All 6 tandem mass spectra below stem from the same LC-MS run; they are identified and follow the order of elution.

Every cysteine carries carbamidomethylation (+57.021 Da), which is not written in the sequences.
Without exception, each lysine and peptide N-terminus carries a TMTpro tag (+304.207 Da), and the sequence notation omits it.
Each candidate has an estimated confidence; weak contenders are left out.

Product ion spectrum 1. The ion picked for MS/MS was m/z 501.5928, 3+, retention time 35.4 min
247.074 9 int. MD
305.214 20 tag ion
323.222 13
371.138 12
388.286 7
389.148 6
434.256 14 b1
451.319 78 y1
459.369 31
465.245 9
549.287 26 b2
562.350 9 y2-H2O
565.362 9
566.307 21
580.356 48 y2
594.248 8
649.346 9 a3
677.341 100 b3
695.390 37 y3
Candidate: EDQMDEK
Confidence: almost certain
Other candidates: -
Bonds covered: 6 of 6
Protein's organism: Homo sapiens
Precursor neutral mass: 1501.757 Da

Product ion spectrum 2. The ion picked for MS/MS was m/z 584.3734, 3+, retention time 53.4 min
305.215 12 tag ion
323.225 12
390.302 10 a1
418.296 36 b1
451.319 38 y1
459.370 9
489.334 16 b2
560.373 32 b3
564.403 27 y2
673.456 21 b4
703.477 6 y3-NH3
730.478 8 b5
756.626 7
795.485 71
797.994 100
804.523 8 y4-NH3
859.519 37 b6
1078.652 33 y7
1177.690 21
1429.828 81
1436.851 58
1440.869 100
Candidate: LAAIGEATRLK
Confidence: almost certain
Other candidates: -
Bonds covered: 8 of 10
Protein's organism: Homo sapiens
Precursor neutral mass: 1750.098 Da

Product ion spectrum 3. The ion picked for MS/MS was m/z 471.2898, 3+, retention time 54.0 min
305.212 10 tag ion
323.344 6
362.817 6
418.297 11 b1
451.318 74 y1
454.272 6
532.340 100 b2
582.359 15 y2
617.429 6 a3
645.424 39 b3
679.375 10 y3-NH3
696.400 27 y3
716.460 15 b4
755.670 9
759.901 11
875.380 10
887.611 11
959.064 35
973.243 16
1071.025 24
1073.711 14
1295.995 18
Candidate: LNIANMK
Confidence: almost certain
Other candidates: -
Bonds covered: 6 of 6
Protein's organism: Homo sapiens
Precursor neutral mass: 1410.848 Da

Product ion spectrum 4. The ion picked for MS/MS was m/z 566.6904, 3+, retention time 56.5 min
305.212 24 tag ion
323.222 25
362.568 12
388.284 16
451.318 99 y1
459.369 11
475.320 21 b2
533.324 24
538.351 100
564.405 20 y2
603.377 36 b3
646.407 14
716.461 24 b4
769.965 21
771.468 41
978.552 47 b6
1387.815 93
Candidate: GIQLFDRIK
Confidence: almost certain
Other candidates: -
Bonds covered: 6 of 8
Protein's organism: Homo sapiens
Precursor neutral mass: 1697.049 Da

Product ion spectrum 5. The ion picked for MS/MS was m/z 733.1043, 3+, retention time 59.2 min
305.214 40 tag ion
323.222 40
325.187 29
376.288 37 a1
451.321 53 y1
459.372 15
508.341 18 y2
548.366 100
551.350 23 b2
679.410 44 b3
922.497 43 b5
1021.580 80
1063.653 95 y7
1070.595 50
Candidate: VFQNEVLGTLQRGK
Confidence: almost certain
Other candidates: -
Bonds covered: 6 of 13
Protein's organism: Homo sapiens
Precursor neutral mass: 2196.291 Da

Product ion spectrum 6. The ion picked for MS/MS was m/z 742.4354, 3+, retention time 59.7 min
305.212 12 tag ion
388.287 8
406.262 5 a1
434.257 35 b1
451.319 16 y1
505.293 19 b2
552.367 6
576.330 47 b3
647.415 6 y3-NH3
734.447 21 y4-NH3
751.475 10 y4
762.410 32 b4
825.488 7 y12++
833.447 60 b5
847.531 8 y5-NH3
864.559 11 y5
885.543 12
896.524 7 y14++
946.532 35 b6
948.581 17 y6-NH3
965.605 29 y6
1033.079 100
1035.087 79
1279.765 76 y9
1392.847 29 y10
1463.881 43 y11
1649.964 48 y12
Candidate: EAAWAISNLTISGRK
Confidence: almost certain
Other candidates: -
Bonds covered: 10 of 14
Precursor neutral mass: 2224.284 Da

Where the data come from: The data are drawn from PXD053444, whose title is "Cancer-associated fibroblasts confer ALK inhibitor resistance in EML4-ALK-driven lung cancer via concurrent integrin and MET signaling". Species of origin: Homo sapiens. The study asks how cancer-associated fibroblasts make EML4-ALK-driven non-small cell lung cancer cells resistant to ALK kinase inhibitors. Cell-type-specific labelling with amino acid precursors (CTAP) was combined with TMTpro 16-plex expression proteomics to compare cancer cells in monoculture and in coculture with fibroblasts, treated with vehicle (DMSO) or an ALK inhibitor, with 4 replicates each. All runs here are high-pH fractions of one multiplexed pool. Conditions of this sample: run type: fraction series; extract: whole proteome (no phospho-enrichment); tmt channels: vehicle (DMSO) or ALK inhibitor (AL1), monoculture or coculture with fibroblasts, 4 replicates each; fraction: 02. Proteolytic enzyme: trypsin. The peptides were measured on Q Exactive.